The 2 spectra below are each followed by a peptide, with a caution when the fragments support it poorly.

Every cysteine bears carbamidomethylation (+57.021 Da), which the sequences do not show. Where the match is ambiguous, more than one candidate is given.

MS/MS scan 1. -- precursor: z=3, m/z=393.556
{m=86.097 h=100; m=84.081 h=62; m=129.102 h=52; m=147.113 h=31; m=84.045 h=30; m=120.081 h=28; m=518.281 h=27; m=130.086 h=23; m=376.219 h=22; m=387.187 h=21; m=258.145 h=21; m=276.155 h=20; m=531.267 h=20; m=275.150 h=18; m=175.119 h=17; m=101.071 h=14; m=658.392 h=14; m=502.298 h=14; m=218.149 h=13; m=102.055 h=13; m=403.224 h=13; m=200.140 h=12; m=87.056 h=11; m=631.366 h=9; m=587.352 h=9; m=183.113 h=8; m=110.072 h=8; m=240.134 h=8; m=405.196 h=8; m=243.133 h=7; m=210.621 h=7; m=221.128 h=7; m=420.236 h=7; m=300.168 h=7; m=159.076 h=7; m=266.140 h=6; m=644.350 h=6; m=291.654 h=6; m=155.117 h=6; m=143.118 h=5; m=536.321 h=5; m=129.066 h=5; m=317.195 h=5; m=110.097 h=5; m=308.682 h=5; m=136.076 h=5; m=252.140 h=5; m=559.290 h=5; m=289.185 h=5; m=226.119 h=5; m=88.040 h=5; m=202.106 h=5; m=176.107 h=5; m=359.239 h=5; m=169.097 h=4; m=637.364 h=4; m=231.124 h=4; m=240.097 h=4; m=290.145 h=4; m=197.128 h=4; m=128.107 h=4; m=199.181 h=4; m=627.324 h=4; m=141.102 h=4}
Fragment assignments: 86.10 [immonium L/I], 84.08 [immonium K-NH3], 129.10 [y1-H2O], 147.11 [y1], 84.05 [immonium E-H2O], 518.28 [y4], 130.09 [y1-NH3], 387.19 [y3-H2O], 258.15 [y2-H2O], 276.16 [y2], 531.27 [b4-NH3], 275.15 [b2-NH3], 101.07 [immonium Q], 102.06 [immonium E], 631.37 [y5], 110.07 [immonium H], 405.20 [y3], 243.13 [LE internal], 210.62 [b3^2], 420.24 [b3], 266.14 [b4-NH3^2], 644.35 [b5-NH3], 155.12 [b1], 202.11 [b3-NH3^2]
Proposed peptide: [+26.0157]-KHQQLLEEK, fairly confident
Mods: an acetaldehyde adduct on the N-terminus

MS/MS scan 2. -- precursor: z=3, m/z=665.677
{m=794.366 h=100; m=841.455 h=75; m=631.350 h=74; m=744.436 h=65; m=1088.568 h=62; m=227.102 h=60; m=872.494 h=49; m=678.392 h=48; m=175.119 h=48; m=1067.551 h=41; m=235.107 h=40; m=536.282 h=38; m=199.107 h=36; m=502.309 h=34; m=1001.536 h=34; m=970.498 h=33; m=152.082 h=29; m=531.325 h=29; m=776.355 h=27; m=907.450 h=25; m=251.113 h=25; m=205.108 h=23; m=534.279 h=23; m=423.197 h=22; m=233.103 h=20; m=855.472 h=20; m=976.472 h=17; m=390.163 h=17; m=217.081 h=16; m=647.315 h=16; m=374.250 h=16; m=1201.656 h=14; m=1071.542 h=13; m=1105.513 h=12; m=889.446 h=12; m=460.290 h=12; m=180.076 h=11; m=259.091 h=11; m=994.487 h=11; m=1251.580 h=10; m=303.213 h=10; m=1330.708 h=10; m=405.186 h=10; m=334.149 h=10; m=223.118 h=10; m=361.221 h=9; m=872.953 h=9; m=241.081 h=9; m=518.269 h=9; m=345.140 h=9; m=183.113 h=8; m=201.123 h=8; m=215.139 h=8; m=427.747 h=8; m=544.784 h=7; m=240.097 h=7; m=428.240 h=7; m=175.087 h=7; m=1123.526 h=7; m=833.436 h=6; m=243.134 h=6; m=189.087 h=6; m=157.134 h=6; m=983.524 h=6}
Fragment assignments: 794.37 [b7], 631.35 [y5], 744.44 [y6], 1088.57 [y9], 872.49 [y7], 175.12 [y1], 536.28 [b5], 502.31 [y4], 1001.54 [y8], 152.08 [a1], 776.36 [b7-H2O], 907.45 [b8], 251.11 [b2], 423.20 [b4], 233.10 [b2-H2O], 855.47 [y7-NH3], 976.47 [b9-H2O], 217.08 [SE internal], 647.32 [b6-H2O], 374.25 [y3], 1201.66 [y10], 1071.54 [y9-NH3], 1105.51 [b10-H2O], 889.45 [b8-H2O], 180.08 [b1], 259.09 [EE internal], 994.49 [b9], 1251.58 [b11], 303.21 [y2], 405.19 [b4-H2O], 334.15 [b3-H2O], 223.12 [a2], 872.95 [y15^2], 241.08 [EE-H2O internal], 518.27 [b5-H2O], 345.14 [SEQ internal], 183.11 [LS-H2O internal], 201.12 [LS internal], 215.14 [LE-CO internal], 427.75 [y7-H2O^2], 544.78 [y9^2], 428.24 [y7-NH3^2], 1123.53 [b10], 243.13 [LE internal], 189.09 [SE-CO internal], 983.52 [y8-H2O]
Proposed peptide: [+42.0106]-HATALEELSEQLEQAKR, leaning

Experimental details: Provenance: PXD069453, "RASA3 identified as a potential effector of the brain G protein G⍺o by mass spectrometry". In terms of species, the sample is from Mus musculus. For digestion, trypsin was used. The instrument was Q Exactive Plus, and the fragmentation method was HCD.